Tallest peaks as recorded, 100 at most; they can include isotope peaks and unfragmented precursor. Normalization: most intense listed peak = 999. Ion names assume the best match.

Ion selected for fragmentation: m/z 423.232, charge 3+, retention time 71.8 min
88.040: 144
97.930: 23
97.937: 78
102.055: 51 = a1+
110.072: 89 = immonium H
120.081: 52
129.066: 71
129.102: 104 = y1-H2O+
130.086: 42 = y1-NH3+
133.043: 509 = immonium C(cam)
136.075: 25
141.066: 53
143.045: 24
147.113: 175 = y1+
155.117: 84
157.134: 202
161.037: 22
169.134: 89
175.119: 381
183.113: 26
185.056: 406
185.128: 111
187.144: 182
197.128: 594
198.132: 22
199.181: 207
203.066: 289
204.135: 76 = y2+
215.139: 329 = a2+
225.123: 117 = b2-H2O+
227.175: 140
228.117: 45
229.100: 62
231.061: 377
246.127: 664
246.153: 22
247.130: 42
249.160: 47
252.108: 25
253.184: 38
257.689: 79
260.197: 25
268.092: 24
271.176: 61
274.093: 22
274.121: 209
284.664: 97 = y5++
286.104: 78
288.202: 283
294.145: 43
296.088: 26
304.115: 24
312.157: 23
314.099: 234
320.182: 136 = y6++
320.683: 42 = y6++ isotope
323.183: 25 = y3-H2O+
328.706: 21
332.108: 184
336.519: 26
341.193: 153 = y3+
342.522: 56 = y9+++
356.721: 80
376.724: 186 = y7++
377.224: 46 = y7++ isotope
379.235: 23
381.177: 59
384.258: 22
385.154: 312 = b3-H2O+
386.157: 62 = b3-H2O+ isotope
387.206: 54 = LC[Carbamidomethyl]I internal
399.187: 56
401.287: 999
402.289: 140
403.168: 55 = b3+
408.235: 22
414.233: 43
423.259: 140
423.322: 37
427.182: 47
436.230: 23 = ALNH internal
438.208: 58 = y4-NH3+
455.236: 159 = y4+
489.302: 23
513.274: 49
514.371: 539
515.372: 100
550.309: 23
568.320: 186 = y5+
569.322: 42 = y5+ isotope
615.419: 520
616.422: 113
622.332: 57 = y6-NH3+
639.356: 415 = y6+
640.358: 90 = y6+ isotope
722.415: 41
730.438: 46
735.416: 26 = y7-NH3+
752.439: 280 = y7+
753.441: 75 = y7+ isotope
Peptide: ELC[Carbamidomethyl]ILALNHGK
Match probability: 0.99
Modified residues: carbamidomethylation on C3; Molecular formula: C55H94N16O16S; Theoretical neutral mass: 1266.6754 Da; Intensity explained: 31%; Bond coverage: 9 of 10; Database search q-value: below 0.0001; Order taken from the database: E1-L2

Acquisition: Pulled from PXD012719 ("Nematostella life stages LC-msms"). Taxon: Nematostella vectensis. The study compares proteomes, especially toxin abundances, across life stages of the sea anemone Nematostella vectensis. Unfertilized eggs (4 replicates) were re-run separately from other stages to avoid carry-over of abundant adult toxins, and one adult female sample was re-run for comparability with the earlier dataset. The proteins had been digested by trypsin. Acquisition: HCD on Q Exactive.